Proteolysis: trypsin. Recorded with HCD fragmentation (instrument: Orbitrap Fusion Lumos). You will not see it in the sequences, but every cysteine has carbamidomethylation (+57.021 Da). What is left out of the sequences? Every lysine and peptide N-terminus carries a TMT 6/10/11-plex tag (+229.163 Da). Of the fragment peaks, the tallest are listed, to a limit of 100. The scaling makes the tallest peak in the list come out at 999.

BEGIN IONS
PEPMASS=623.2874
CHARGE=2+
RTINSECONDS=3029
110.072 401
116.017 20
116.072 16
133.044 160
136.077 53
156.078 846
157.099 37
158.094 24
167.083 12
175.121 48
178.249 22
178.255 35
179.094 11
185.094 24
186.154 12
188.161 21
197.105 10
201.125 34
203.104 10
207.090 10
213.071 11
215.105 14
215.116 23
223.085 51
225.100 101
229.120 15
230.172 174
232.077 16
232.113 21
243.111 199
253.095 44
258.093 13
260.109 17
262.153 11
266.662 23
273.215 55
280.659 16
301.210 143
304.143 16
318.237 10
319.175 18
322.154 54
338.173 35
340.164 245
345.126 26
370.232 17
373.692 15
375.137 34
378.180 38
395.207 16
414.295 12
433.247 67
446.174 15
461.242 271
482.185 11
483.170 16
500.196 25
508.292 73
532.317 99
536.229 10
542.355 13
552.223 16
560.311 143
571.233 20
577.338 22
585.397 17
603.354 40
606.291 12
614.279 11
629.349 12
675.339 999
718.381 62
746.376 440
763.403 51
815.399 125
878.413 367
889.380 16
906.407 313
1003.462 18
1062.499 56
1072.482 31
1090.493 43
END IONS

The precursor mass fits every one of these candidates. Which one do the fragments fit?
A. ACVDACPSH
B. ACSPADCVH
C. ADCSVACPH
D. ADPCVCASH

A, ACVDACPSH.

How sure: 99%
Annotated peaks: y1 = 156.078, y2 = 243.111, y3 = 340.164, y4 = 500.196, y5 = 571.233, b1 = 301.210, b2 = 461.242, b3 = 560.311, b4 = 675.339, b5 = 746.376, b6 = 906.407, b7 = 1003.462, b8 = 1090.493, y2-H2O = 225.100, y3-H2O = 322.154, y4-H2O = 482.185, b8-H2O = 1072.482, a1 = 273.215, a2 = 433.247, a3 = 532.317, a5 = 718.381, a6 = 878.413, a8 = 1062.499, precursor-H2O²⁺ = 614.279, PS-CO internal = 157.099, PS-H2O internal = 167.083, PS internal = 185.094, VD internal = 215.105, AC internal = 232.077, CV-CO internal = 232.113, CP internal = 258.093, CV internal = 260.109, CPS internal = 345.126, CVD internal = 375.137, CVDA internal = 446.174, immonium H = 110.072, immonium C(cam) = 133.044, cleaved tag = 230.172